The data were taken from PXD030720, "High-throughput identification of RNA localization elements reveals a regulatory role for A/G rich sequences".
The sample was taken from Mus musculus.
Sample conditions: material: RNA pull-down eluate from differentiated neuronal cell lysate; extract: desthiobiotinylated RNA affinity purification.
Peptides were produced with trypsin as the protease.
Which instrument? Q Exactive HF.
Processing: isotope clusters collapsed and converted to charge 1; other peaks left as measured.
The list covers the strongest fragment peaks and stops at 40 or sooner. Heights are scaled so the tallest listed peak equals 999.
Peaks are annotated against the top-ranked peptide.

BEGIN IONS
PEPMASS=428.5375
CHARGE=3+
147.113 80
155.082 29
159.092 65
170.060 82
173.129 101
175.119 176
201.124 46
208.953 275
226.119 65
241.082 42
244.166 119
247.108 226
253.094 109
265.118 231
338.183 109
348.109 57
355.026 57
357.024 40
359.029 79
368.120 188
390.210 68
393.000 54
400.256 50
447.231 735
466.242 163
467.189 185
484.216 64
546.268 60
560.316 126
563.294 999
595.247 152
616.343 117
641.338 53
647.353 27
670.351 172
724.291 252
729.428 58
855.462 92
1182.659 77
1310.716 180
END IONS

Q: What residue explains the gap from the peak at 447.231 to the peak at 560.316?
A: The difference is 113.085, which corresponds to leucine or isoleucine (L/I), residue mass 113.084.

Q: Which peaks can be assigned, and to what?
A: 175.119 y1; 390.210 y3; 447.231 y4; 560.316 y5; 253.094 b2; 368.120 b3; 467.189 b4; 595.247 b5; 724.291 b6

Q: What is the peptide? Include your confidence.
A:
#1 DHDVQELGSQR (prob. 0.99)